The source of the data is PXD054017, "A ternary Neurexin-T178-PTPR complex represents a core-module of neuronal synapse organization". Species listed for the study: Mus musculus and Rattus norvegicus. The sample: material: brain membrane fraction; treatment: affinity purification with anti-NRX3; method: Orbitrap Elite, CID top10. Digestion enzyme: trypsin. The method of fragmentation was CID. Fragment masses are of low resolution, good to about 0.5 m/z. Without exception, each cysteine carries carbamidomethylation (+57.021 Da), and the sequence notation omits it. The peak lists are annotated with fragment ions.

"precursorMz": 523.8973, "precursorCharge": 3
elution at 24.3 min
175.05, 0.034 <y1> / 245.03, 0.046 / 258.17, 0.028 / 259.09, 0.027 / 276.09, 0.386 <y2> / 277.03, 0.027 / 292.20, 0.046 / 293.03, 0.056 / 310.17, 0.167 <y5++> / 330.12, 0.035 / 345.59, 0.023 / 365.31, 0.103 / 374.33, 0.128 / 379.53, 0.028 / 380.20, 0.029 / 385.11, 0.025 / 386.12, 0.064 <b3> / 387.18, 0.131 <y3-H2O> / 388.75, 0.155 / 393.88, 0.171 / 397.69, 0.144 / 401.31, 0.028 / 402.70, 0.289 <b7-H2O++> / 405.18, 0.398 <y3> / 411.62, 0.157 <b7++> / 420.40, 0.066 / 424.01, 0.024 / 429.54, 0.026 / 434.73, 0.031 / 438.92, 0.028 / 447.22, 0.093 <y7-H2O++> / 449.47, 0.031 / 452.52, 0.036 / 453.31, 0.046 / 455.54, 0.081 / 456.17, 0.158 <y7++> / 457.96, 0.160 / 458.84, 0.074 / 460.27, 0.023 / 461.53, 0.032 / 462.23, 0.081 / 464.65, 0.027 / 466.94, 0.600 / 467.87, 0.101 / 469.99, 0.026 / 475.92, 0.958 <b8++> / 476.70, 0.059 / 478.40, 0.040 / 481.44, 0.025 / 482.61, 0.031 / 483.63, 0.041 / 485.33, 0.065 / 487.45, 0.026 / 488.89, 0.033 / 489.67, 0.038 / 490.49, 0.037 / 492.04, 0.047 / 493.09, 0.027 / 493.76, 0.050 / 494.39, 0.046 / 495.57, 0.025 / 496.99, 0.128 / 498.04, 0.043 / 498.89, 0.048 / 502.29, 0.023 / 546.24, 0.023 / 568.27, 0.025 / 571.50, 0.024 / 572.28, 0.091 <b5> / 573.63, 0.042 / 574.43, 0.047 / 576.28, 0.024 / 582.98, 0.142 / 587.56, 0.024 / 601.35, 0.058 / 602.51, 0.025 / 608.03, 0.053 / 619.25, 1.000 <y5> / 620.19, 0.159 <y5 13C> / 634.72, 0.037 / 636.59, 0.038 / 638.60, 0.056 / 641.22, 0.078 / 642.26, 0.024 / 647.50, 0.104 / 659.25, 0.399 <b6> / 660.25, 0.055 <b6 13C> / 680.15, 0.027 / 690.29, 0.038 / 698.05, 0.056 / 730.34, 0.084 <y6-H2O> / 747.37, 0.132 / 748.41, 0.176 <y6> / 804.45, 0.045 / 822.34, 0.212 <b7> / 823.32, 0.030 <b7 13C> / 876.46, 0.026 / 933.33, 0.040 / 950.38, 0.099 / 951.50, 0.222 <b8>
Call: NRDEGSYQ(deam)VDETR, probability 60%; or NRDEGSYQVDETR isolated at M+1, probability 35%
A deamidated peptide is hard to tell from a heavier isotope of the unmodified one.